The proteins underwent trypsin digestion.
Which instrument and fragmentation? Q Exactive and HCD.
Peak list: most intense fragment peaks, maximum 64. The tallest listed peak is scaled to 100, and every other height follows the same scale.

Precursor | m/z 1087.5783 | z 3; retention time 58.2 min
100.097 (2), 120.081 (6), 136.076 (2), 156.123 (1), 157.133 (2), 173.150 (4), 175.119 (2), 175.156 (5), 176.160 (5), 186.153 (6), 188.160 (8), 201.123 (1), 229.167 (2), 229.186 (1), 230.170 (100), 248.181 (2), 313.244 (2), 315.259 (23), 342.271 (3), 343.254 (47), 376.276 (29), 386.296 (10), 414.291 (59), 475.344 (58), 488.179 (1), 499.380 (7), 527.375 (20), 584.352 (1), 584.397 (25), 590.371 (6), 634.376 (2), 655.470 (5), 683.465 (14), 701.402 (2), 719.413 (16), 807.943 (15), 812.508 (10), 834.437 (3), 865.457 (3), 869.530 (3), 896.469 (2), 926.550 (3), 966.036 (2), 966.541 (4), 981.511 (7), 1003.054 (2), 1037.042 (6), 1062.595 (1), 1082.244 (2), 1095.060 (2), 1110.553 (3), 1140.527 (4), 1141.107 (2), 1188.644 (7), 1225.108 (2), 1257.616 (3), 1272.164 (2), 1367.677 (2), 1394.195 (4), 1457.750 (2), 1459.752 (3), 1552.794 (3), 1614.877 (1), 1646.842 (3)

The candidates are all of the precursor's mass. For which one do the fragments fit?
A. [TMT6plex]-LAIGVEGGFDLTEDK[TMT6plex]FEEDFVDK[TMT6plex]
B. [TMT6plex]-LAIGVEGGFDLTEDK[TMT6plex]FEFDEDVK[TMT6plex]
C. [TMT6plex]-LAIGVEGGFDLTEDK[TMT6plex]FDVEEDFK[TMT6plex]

Answer: B
The matched b and y ions number 22 for A, 24 for B and 21 for C.

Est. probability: 99%
Assigned peaks:
  230.170 tag ion
  414.291 b2
  475.344 y2
  343.254 b1
  376.276 y1
  584.397 b4
  315.259 a1
  527.375 b3
  719.413 y4
  807.943 y9++
  683.465 b5
  812.508 b6
  386.296 a2
  499.380 a3
  981.511 y6
  1188.644 b10
  590.371 y3
  1037.042 y13++
  120.081 immonium F
  655.470 a5
  834.437 y5
  1257.616 y8
  926.550 b8
  865.457 y10++
  869.530 b7
  1110.553 y7
  1646.842 b14
  1367.677 y20++
  1225.108 y17++
  634.376 internal-K[TMT6plex]FE
  701.402 y4-H2O
  1614.877 y9